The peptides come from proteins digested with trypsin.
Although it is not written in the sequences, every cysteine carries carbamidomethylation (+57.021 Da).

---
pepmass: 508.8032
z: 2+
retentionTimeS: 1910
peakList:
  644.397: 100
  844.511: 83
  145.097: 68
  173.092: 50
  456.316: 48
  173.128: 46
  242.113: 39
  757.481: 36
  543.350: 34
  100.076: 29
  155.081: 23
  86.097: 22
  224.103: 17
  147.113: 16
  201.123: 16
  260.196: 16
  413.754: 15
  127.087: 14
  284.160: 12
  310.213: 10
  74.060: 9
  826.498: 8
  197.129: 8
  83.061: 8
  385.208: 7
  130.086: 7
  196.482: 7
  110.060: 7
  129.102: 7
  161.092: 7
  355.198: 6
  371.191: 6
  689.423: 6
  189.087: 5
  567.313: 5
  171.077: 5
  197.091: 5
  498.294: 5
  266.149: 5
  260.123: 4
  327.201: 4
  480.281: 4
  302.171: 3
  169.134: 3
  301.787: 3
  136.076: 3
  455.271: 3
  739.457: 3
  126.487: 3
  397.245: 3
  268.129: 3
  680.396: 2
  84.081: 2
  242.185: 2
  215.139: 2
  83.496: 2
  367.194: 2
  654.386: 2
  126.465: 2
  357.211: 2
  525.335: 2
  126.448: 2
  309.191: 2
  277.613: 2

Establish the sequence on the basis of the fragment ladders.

Taking the precursor at m/z 508.8032 with its charge of 2+, we get a neutral mass of 1015.592 Da.

y series, C-terminal residue first, counted from water plus a proton (19.018):
y1 147.113: +128.095 = K
y2 260.196: +113.083 = L/I
y4 456.316: +196.120 = a gap consistent with P + V
y5 543.350: +87.034 = S
y6 644.397: +101.047 = T
y7 757.481: +113.084 = L/I
y8 844.511: +87.030 = S
From the end of the y ladder to the whole peptide (MH+): 172.09 = a gap consistent with A + T

b ions in order from the N-terminus, measured from a proton (1.007):
b2 173.092: +172.085 = a gap consistent with A + T
b3 260.123: +87.031 = S

These singly charged ions give only part of the sequence: [gap 172.085]SLTS[gap 196.120]LK. I and L are not distinguished.

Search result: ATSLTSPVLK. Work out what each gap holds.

AT weighs 172.085, for the gap of 172.085.
PV weighs 196.121, for the gap of 196.120.
Whole peptide: calculated 1015.591 Da, measured 1015.592.

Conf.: high
Explained peaks: 147.113 [y1], 260.196 [y2], 456.316 [y4], 543.350 [y5], 644.397 [y6], 757.481 [y7], 844.511 [y8], 173.092 [b2], 260.123 [b3], 129.102 [y1-H2O], 130.086 [y1-NH3], 242.185 [y2-H2O], 525.335 [y5-H2O], 826.498 [y8-H2O], 413.754 [y8-H2O++], 155.081 [b2-H2O], 242.113 [b3-H2O], 355.198 [b4-H2O], 145.097 [a2], 161.092 [internal TS-CO], 169.134 [internal PV-CO], 171.077 [internal TS-H2O], 173.128 [internal SL-CO], 189.087 [internal TS], 197.129 [internal PV], 201.123 [internal SL], 215.139 [internal LT], 266.149 [internal SPV-H2O], 284.160 [internal SPV], 302.171 [internal TSL], 310.213 [internal PVL], 385.208 [internal TSPV], 397.245 [internal SPVL], 74.060 [immonium T], 84.081 [immonium K-NH3], 86.097 [immonium L/I]